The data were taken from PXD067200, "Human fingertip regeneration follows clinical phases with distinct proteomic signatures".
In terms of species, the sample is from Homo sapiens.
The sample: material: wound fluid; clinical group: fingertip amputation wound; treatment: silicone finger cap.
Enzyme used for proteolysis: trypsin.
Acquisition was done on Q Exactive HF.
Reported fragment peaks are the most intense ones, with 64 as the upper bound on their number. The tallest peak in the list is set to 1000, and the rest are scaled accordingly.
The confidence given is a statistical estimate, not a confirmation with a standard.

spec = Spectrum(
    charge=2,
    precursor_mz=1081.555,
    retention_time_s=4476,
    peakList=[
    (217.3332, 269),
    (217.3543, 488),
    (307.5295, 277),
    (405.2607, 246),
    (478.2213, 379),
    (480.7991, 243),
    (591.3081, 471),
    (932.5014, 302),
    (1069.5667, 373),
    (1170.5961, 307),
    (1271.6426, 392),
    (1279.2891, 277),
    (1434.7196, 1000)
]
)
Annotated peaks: y4 = 478.22, y5 = 591.31, y8 = 932.50, y9 = 1069.57, y10 = 1170.60, y11 = 1271.64, y12 = 1434.72
Candidate: ILEDGSIYTTHDLILSSER
Probability: 90%
Other possibilities: none close
Modifications: none
Molecular formula: C94H152N24O34
Explained intensity: 64%
Cleavages seen: 7 of 18
Source protein: Desmocollin-1 (DSC1, Q08554)
Location: 71-89
Order taken from the database: I1-I7, D12-I14, S16-R19